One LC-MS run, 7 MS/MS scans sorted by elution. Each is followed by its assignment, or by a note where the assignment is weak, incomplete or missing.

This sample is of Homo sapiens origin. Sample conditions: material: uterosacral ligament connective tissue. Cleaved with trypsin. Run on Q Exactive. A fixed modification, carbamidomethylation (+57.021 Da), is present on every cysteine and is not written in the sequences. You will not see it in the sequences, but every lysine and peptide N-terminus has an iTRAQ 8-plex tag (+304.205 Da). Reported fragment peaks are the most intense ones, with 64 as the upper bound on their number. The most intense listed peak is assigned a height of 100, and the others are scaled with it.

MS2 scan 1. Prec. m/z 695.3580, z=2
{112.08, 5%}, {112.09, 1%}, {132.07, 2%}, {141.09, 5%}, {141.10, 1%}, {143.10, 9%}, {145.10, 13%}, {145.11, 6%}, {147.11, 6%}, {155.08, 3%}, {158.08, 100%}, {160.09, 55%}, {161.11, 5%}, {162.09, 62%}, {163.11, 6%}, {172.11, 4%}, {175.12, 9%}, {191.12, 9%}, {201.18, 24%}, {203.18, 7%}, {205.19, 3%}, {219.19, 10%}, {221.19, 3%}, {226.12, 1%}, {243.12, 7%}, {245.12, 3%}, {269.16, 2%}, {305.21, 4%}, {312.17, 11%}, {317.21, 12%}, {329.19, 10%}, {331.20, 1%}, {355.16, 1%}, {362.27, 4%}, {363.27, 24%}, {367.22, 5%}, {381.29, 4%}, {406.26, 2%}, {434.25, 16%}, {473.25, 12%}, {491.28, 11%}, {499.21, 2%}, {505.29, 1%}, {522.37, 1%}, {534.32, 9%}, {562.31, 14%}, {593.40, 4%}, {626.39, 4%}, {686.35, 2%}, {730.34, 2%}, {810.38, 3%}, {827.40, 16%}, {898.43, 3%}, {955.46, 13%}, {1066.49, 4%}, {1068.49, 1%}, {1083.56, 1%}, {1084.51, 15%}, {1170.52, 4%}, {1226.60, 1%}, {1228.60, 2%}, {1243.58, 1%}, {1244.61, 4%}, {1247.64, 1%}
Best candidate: EGAPGAEGSPGR selected as M+1, 99%
Peak assignments: 827.40 is y9+; 434.25 is b1+; 562.31 is b3+; 955.46 is y11+; 473.25 is y5+; 491.28 is b2+; 312.17 is y3-NH3+; 329.19 is y3+; 534.32 is a3+; 175.12 is y1+; 305.21 is whole tag; 810.38 is y9-NH3+; 898.43 is y10+; 730.34 is y8+; 406.26 is a1+; 499.21 is internal PGAEGS; 226.12 is internal GAP; 355.16 is internal PGAE; 112.09 is imm. R-NH3

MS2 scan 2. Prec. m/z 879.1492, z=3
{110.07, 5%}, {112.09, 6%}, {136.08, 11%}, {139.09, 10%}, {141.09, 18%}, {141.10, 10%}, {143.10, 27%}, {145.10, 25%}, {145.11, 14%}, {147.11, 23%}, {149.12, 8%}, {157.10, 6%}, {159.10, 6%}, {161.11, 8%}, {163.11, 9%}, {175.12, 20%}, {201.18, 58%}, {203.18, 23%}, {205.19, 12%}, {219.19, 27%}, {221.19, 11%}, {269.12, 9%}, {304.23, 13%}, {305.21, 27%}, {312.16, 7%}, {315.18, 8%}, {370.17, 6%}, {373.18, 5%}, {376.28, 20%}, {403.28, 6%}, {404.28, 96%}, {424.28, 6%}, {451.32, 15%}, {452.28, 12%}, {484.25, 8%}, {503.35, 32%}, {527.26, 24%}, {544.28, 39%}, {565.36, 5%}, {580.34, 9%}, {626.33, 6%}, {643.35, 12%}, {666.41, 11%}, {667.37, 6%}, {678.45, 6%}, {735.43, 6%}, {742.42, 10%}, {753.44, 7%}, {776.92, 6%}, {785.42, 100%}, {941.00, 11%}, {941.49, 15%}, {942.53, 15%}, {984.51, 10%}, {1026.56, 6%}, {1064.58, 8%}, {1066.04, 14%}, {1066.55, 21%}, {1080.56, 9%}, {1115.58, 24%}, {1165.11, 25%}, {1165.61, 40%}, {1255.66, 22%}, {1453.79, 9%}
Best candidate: VVYSPVDGTRPSESIVVPGNTR selected as M+2, 99%
Peak assignments: 785.42 is y15++; 404.28 is b1+; 544.28 is y5+; 503.35 is b2+; 527.26 is y5-NH3+; 1115.58 is y21++; 1255.66 is y12+; 1066.55 is y20++ isotope; 376.28 is a1+; 175.12 is y1+; 942.53 is y9+; 941.49 is y18++ isotope; 1066.04 is y20++; 643.35 is y6+; 136.08 is imm. Y; 941.00 is y18++; 666.41 is b3+; 984.51 is y19++; 742.42 is y7+; 269.12 is internal PGN; 315.18 is internal GTR; 1064.58 is b7+; 753.44 is b4+; 312.16 is internal PVD; 112.09 is imm. R-NH3; 370.17 is internal PGNT; 735.43 is b4-H2O+; 626.33 is y6-NH3+; 776.92 is y15-NH3++; 373.18 is y3-NH3+

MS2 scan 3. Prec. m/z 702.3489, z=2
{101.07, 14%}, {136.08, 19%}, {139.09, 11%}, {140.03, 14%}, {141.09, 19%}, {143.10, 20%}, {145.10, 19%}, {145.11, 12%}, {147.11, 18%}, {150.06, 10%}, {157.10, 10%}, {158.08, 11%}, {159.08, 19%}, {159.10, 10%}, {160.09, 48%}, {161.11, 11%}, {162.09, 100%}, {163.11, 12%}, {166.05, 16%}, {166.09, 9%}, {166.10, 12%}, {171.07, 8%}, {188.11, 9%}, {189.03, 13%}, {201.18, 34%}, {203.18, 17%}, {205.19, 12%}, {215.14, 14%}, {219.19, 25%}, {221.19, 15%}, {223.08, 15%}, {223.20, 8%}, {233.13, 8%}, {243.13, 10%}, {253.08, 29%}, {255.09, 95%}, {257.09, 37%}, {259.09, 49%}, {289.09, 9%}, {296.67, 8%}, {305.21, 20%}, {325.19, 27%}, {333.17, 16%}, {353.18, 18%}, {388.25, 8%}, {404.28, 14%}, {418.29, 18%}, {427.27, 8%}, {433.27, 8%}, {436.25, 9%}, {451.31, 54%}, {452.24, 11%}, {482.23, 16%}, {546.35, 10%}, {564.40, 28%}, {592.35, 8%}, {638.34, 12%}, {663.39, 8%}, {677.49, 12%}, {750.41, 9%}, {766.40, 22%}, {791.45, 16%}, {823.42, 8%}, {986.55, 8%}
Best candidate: MSVQLGNFGM[+15.9949], 15%; alternatively M[+15.9949]SVQLGNFGM, 10%; alternatively something else, 75%
Peak assignments for the leading candidate: 159.08 is y2-CH4SO+; 166.05 is y1+; 223.08 is y2+; 101.07 is imm. Q; 436.25 is b1+; 750.41 is b4+

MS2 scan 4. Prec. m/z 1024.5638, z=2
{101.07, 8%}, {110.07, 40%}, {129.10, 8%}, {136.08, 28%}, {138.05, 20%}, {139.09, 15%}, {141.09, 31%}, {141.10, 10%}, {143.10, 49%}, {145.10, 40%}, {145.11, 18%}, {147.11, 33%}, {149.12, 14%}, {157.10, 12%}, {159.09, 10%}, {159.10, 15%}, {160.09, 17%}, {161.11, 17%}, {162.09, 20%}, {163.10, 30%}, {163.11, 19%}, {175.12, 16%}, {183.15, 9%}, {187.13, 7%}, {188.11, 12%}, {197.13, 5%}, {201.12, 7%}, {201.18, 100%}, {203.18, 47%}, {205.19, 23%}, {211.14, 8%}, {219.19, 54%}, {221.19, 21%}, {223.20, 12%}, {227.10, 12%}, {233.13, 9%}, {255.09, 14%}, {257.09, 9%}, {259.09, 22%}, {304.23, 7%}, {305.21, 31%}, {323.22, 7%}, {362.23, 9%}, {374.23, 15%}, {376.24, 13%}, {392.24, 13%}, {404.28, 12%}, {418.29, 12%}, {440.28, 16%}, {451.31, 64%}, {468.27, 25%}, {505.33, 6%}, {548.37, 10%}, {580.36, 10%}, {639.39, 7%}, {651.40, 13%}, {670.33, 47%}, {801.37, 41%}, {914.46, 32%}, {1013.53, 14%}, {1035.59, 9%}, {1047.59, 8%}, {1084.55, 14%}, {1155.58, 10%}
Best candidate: YSDMIVAAIQ[+0.9840]AEK, 95%
Mass error: +0.5 ppm
Peak assignments: 451.31 is y1+; 670.33 is b3+; 801.37 is b4+; 914.46 is b5+; 305.21 is whole tag; 136.08 is imm. Y; 468.27 is b1+; 440.28 is a1+; 1013.53 is b6+; 1084.55 is b7+; 651.40 is y3+; 580.36 is y2+; 1155.58 is b8+; 1035.59 is y7+

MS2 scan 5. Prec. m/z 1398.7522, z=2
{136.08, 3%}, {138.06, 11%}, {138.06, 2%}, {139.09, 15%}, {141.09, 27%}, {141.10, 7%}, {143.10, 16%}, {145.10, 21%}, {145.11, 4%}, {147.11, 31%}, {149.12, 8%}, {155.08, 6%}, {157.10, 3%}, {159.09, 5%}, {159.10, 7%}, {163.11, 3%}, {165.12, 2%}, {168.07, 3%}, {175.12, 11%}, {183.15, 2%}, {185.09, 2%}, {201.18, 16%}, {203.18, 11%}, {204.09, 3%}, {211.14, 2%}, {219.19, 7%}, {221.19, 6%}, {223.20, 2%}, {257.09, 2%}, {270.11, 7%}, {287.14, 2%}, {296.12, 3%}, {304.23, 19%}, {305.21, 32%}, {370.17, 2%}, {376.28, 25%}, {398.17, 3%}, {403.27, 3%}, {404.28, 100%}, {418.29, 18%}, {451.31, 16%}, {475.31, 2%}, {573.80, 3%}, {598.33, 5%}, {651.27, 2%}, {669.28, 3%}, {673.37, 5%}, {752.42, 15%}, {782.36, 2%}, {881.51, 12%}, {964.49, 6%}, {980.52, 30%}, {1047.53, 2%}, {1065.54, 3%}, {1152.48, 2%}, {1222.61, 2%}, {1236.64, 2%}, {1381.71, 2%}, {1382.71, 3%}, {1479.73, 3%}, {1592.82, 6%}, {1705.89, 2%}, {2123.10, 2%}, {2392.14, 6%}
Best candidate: VPGDQTSTIIQELEPGVEYFIR selected as M+1, 85%; alternatively something else, 15%
Peak assignments: 404.28 is b1+; 305.21 is whole tag; 980.52 is y8+; 376.28 is a1+; 175.12 is y1+; 2392.14 is y21+; 1592.82 is y13+; 673.37 is b4+; 598.33 is y4+; 136.08 is imm. Y; 1479.73 is y12+; 2123.10 is y18+; 1222.61 is y10+; 1705.89 is y14+

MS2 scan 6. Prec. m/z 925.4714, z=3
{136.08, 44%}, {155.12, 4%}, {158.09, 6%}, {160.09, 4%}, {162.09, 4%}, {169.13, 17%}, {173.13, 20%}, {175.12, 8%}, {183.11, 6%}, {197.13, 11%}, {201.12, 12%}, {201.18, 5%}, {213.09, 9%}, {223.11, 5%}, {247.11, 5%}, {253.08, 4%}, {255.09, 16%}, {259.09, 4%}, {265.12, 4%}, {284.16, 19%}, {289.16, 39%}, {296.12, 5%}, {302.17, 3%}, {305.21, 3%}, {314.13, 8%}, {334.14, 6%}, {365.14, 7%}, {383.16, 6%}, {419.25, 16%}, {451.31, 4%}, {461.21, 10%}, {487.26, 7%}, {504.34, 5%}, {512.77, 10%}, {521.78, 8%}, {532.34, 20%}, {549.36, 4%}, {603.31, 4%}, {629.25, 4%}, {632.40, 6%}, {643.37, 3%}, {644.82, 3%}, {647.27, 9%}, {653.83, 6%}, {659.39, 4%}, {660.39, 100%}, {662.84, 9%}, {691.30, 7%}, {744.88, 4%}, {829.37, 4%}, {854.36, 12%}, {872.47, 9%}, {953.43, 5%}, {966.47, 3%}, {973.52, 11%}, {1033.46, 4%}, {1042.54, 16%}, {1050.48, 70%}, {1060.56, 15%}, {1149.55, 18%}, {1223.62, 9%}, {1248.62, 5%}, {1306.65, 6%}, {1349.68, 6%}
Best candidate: NLQPDTSYTVTVVPVYTEGDGGR selected as M+2, 99%
Peak assignments: 660.39 is b3+; 1050.48 is y10+; 136.08 is imm. Y; 289.16 is y3+; 532.34 is b2+; 173.13 is internal TV-CO; 284.16 is internal TVT-H2O; 1149.55 is y11+; 169.13 is internal VP-CO; 419.25 is b1+; 1042.54 is b7-H2O+; 1060.56 is b7+; 854.36 is y8+; 201.12 is internal TV; 197.13 is internal VP; 973.52 is b6+; 461.21 is y5+; 1223.62 is b8+; 872.47 is b5+; 213.09 is internal PD; 175.12 is y1+; 314.13 is internal PDT; 691.30 is y7+; 183.11 is internal TV-H2O; 1306.65 is b9-H2O+; 632.40 is a3+; 158.09 is y1-NH3+; 1349.68 is y13+; 247.11 is internal YT-H2O; 1248.62 is y12+; 296.12 is internal PDT-H2O; 504.34 is a2+; 953.43 is y9+; 265.12 is internal YT; 1033.46 is y10-NH3+; 302.17 is internal TVT; 643.37 is b3-NH3+

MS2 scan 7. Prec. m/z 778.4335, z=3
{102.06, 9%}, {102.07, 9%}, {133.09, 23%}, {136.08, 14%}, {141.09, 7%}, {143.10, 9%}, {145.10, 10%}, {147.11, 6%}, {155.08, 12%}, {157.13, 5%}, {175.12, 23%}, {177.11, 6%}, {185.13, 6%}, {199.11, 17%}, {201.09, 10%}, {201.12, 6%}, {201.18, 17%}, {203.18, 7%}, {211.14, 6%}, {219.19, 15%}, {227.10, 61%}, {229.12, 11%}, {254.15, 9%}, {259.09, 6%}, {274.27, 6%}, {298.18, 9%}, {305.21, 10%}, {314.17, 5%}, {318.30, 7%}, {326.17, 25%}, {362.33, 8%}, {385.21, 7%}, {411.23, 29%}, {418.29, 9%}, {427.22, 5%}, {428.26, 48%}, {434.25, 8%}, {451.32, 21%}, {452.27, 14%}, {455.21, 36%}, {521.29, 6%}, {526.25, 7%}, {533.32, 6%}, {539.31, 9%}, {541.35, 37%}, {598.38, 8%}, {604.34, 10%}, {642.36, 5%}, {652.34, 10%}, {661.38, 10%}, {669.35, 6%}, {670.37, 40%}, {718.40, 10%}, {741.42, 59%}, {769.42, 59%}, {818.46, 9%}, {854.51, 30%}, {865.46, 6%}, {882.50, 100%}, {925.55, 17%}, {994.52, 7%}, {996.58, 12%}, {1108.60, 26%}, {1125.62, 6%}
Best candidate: FSMVLPEVEAALAEIPGVR selected as M+1, 99%
Peak assignments: 882.50 is b5+; 227.10 is internal PE; 741.42 is y7+; 769.42 is b4+; 428.26 is y4+; 541.35 is y5+; 455.21 is internal PEVE; 854.51 is y8+; 411.23 is y4-NH3+; 1108.60 is b7+; 326.17 is internal PEV; 175.12 is y1+; 199.11 is internal PE-CO; 925.55 is y9+; 996.58 is y10+; 155.08 is internal PG; 229.12 is internal EV; 604.34 is y12-NH3++; 201.09 is internal EA; 305.21 is whole tag; 652.34 is b3-H2O+; 102.06 is imm. E; 539.31 is b2+; 254.15 is internal PGV; 526.25 is internal PEVEA; 521.29 is b2-H2O+; 185.13 is internal AL; 211.14 is internal LP; 201.12 is internal EV-CO; 1125.62 is y11+; 642.36 is a3+; 157.13 is internal AL-CO